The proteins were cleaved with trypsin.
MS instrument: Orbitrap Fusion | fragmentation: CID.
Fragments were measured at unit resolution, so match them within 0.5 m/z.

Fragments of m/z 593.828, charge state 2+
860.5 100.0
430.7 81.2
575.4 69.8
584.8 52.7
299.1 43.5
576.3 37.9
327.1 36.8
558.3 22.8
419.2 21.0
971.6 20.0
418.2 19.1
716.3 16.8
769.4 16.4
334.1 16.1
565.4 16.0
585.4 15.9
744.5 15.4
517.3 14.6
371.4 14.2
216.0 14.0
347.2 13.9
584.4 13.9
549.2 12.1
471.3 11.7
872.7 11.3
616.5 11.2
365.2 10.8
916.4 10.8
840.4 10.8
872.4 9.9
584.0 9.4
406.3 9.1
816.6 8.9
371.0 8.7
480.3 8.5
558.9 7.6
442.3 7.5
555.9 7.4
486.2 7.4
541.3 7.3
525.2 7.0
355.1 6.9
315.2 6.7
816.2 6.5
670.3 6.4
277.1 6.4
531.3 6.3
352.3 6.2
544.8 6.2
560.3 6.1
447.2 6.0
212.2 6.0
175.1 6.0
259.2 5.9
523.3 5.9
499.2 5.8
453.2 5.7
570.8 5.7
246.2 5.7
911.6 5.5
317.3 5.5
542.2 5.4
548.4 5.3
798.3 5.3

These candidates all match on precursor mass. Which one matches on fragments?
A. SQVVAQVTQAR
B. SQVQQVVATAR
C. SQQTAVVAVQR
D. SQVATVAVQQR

Answer: B

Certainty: 0.98
Fragment annotation: {"y1": 175.1, "y2": 246.2, "y3": 347.2, "y4": 418.2, "y5": 517.3, "y5(2+)": 259.2, "y6": 616.5, "y7": 744.5, "y8": 872.7, "y9": 971.6, "b2": 216.0, "b3": 315.2, "b6": 670.3, "b7": 769.4, "b8": 840.4, "y5-H2O": 499.2, "precursor-H2O(2+)": 584.8}